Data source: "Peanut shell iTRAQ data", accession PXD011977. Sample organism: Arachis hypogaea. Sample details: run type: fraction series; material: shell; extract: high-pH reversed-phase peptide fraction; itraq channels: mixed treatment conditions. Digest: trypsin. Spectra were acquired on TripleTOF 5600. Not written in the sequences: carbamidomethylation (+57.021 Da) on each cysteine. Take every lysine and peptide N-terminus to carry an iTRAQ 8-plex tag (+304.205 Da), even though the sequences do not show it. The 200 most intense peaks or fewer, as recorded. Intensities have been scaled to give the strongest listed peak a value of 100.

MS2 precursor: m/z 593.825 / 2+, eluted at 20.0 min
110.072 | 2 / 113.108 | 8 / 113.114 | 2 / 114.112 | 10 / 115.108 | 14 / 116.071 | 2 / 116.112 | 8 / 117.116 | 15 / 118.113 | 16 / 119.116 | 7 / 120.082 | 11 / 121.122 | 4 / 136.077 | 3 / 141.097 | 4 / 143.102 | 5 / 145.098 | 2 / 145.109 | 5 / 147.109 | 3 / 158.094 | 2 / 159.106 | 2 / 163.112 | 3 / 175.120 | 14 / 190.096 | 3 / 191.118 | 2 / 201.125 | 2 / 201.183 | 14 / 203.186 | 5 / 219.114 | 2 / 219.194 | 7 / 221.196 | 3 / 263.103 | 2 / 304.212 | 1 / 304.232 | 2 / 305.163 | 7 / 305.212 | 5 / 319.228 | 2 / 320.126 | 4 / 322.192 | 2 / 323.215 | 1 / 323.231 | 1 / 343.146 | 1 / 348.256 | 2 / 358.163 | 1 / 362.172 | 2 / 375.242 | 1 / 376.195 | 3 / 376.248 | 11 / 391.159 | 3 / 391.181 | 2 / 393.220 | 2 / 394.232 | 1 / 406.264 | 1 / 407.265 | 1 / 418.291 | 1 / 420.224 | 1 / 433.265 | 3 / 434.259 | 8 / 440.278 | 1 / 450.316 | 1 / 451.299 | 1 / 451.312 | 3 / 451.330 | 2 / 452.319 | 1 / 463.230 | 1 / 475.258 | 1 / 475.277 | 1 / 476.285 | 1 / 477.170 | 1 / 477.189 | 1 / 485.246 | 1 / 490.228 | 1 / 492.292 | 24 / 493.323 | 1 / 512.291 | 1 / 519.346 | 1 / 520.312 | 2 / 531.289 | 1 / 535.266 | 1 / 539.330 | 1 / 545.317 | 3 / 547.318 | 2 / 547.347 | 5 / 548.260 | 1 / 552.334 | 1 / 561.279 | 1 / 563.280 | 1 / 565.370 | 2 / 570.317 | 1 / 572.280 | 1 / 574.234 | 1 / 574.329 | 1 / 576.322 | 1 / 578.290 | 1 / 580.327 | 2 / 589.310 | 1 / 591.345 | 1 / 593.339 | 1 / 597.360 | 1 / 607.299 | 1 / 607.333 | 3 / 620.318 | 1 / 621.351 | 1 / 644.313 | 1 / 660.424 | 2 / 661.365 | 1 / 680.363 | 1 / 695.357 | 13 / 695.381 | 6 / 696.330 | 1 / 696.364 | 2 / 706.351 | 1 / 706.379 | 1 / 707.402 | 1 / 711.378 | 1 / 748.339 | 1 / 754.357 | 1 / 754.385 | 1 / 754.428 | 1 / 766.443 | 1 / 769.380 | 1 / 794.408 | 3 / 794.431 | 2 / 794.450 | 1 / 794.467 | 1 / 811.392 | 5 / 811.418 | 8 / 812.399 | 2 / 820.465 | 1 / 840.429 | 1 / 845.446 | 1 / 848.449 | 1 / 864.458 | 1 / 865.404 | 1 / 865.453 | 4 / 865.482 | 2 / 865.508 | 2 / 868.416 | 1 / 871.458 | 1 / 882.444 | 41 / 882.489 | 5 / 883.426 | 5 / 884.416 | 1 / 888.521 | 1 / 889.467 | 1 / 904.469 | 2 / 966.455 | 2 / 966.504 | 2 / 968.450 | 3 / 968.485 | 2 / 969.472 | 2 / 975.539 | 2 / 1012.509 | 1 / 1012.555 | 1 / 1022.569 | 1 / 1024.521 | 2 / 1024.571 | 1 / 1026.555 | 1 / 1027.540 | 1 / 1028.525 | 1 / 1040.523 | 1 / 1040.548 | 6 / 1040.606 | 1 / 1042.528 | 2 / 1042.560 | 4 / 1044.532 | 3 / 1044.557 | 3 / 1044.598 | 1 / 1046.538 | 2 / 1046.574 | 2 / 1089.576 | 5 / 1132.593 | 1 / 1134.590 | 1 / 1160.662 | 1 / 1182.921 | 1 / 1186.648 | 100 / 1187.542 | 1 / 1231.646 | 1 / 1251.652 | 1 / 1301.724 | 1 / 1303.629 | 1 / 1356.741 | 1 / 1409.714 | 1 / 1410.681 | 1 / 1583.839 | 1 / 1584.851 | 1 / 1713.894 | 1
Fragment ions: 113.11: reporter ion; 113.11: reporter ion; 114.11: reporter ion; 115.11: reporter ion; 116.11: reporter ion; 117.12: reporter ion; 118.11: reporter ion; 119.12: reporter ion; 121.12: reporter ion; 158.09: y1-NH3; 175.12: y1; 305.16: y2-NH3; 305.21: cleaved tag; 322.19: y2; 348.26: a1; 362.17: int(FDV); 376.20: y3-NH3; 376.25: b1; 393.22: y3; 433.27: b2; 475.26: y4-NH3; 492.29: y4; 552.33: a3; 580.33: b3; 589.31: y5-H2O; 695.36: b4; 696.36: b4+i; 754.39: y6; 766.44: a5; 794.43: b5; 811.42: y7; 865.48: b6; 1012.56: b7; 1186.65: p
Peptide: AGFDVAFR [99%]
Elemental formula: C48[13C]7H83N14[15N]O14; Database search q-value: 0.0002; Protein's organism: Arachis hypogaea; Stretches of unproven order: none